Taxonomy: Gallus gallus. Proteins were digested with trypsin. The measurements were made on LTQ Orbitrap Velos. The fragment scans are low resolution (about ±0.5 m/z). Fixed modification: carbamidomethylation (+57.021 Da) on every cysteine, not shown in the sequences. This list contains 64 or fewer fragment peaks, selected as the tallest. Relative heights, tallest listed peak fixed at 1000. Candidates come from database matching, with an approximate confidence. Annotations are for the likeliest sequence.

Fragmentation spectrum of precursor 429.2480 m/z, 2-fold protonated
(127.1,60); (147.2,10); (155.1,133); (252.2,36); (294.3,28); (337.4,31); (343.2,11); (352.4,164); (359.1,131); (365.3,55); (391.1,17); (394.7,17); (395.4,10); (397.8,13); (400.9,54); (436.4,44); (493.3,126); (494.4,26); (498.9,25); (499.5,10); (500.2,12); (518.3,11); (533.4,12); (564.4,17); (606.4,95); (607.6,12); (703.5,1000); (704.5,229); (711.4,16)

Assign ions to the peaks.
147.2 is y1 +K, 294.3 is y2 +F, 606.4 is y6, 703.5 is y7 +P, 352.4 is y7++, 400.9 is y8++ +P, 155.1 is b2 +GP, 252.2 is b3 +P, 436.4 is b5 +LA, 564.4 is b7 +GA, 711.4 is b8 +F, 127.1 is a2, 337.4 is a4, 493.3 is y5 or b6, 607.6 is y6 isotope, 704.5 is y7 isotope

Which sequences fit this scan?
GPPLAGAFK (0.99)

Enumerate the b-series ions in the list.
b2, b3, b5, b7 and b8.

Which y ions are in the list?
y1, y2, y6, y7 and y8.